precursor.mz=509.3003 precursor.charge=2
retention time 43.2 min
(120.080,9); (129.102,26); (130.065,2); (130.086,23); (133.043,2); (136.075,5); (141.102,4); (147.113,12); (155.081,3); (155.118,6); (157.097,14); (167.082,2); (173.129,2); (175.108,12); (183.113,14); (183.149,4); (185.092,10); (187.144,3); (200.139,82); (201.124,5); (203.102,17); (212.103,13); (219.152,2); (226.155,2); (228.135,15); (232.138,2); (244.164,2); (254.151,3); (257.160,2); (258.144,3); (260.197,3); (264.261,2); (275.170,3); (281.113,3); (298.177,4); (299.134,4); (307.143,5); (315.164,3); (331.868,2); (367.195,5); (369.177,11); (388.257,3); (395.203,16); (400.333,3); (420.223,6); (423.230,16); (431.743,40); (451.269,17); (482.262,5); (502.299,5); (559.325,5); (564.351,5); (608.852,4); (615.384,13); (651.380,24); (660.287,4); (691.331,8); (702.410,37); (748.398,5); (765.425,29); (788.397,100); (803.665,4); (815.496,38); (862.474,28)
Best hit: TTLSLNLQK
Est. probability: 0.99
Formula: C44H80N12O15 | Calculated mass: 1016.5866 Da | Mass error: -0.6 ppm | Explained intensity: 28% | Bond coverage: 7 of 8 | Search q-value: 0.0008 | Precursor neutral mass: 1016.586 Da | Order not fixed by the main ion series: none
Peaks accounted for: 147.113 y1, 275.170 y2, 388.257 y3, 502.299 y4, 615.384 y5, 702.410 y6, 815.496 y7, 203.102 b2, 129.102 y1-H2O, 130.086 y1-NH3, 257.160 y2-H2O, 258.144 y2-NH3, 185.092 b2-H2O, 298.177 b3-H2O, 175.108 a2, 315.164 internal SLN
Probably mixed in: GVPNSLYIR (2+), giving 157.097 b2, 254.151 b3, 451.269 y3, 564.351 y4, 651.380 y5, 765.425 y6, 862.474 y7

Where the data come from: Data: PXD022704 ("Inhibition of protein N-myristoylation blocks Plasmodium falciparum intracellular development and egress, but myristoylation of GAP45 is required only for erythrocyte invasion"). Material from Plasmodium falciparum 3D7 was analysed. Digested with trypsin. Acquired on Q Exactive.